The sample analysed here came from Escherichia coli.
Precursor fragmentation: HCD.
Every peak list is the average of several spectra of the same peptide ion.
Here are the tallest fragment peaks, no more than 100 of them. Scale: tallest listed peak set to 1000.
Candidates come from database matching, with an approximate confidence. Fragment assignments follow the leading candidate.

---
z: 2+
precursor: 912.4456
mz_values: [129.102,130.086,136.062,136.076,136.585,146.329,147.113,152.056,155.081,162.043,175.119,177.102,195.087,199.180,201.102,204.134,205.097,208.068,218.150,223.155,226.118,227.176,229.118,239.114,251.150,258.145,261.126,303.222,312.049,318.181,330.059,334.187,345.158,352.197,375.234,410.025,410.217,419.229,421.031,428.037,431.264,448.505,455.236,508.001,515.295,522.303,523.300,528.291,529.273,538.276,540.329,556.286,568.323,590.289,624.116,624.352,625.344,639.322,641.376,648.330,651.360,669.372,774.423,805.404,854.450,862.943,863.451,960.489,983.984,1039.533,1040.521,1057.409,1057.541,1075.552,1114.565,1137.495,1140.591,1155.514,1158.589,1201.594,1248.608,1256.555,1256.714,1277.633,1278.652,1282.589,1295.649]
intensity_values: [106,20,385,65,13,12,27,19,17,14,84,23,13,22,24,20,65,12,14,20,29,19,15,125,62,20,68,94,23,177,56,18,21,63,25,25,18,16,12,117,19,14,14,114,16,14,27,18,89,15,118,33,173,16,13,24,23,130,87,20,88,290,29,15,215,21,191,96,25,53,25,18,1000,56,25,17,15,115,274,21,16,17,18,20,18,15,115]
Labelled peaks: 175.119 -> y1, 375.234 -> y3, 1155.514 -> y10, 1256.555 -> y11, 205.097 -> b2, 318.181 -> b3, 431.264 -> b4, 568.323 -> b5, 669.372 -> b6, 515.295 -> y5-H3PO4, 960.489 -> y9-H3PO4, 1057.541 -> y10-H3PO4, 1137.495 -> y10-H2O, 529.273 -> y10-H3PO4++, 1158.589 -> y11-H3PO4, 1295.649 -> y12-H3PO4, 648.330 -> y12-H3PO4++, 651.360 -> b6-H2O, 177.102 -> a2, 540.329 -> a5, 641.376 -> a6, 199.180 -> internal-IL-CO, 223.155 -> internal-LH-CO, 227.176 -> internal-IL, 239.114 -> internal-HT, 251.150 -> internal-LH, 334.187 -> internal-LHT-H2O, 352.197 -> internal-LHT
Rank 1: GFILHTPPSNFAS(+79.97)SIR [0.80] or GFILHTPPS(+79.97)NFASSIR [0.10] or GFILHTPPSNFASS(+79.97)IR [0.05]
From protein: UPF0301 protein YqgE (yqgE, P0A8W5)
Location: 83-98